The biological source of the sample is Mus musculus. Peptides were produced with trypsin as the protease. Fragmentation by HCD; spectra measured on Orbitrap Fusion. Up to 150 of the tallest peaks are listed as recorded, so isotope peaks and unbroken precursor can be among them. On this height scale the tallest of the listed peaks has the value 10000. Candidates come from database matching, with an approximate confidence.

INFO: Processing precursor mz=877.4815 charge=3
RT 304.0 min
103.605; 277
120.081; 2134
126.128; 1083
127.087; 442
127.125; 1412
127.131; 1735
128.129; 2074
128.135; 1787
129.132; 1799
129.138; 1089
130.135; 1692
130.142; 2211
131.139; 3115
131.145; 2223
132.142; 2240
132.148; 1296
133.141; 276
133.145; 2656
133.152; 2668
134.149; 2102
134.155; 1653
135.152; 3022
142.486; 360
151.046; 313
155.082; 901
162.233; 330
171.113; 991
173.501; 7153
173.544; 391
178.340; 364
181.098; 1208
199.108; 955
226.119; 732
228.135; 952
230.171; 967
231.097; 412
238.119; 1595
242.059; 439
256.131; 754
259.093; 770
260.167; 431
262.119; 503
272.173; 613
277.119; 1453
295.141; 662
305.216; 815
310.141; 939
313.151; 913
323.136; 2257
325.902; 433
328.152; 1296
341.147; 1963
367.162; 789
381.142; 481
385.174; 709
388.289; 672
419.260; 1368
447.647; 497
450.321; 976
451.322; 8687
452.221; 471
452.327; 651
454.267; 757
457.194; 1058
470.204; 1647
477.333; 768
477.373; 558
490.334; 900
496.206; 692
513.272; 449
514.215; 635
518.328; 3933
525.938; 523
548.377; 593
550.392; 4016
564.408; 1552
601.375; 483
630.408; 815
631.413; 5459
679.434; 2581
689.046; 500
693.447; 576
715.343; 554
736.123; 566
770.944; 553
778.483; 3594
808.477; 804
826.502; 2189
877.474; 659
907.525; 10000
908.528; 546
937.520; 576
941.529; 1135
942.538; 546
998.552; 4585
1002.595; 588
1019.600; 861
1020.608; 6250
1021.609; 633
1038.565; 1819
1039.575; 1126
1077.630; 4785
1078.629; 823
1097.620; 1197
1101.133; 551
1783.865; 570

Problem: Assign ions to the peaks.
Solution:
| m/z | ion |
|---|---|
| 451.322 | y1 +K[+304.2071] |
| 550.392 | y2 +V |
| 679.434 | y3 +E |
| 826.502 | y4 +F |
| 941.529 | y5 +D |
| 998.552 | y6 +G |
| 1097.620 | y7 +V |
| 419.260 | b1 +[+304.2071]-N |
| 518.328 | b2 +V |
| 631.413 | b3 +I |
| 778.483 | b4 +F |
| 907.525 | b5 +E |
| 1020.608 | b6 +I |
| 1077.630 | b7 +G |
| 1002.595 | b6-H2O |
| 490.334 | a2 |
| 127.087 | internal-GP-CO |
| 155.082 | internal-GP |
| 171.113 | internal-IG |
| 181.098 | internal-PT-H2O |
| 199.108 | internal-PT |
| 231.097 | internal-TE |
| 238.119 | internal-GPT-H2O |
| 256.131 | internal-GPT |
| 259.093 | internal-EE |
| 277.119 | internal-FE |
| 310.141 | internal-PTE-H2O |
| 328.152 | internal-PTE |
| 385.174 | internal-GPTE |
| 457.194 | internal-PTEE |
| 120.081 | imm F |
| 305.216 | whole tag |
| 126.128 | reporter |
| 127.125 | reporter |
| 127.131 | reporter |
| 128.129 | reporter |
| 128.135 | reporter |
| 129.132 | reporter |
| 129.138 | reporter |
| 130.135 | reporter |
| 130.142 | reporter |
| 131.139 | reporter |
| 131.145 | reporter |
| 132.142 | reporter |
| 132.148 | reporter |
| 133.141 | reporter |
| 133.145 | reporter |
| 133.152 | reporter |
| 134.149 | reporter |
| 134.155 | reporter |
| 135.152 | reporter |
| 452.327 | y1 13C |
| 908.528 | b5 13C |
| 942.538 | y5 13C |
| 1021.609 | b6 13C |
| 1078.629 | b7 13C |

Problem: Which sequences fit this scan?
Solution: [+304.2071]-NVIFEIGPTEEVGDFEVK[+304.2071] (almost certain)

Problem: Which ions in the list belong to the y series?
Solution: y1, y2, y3, y4, y5, y6 and y7.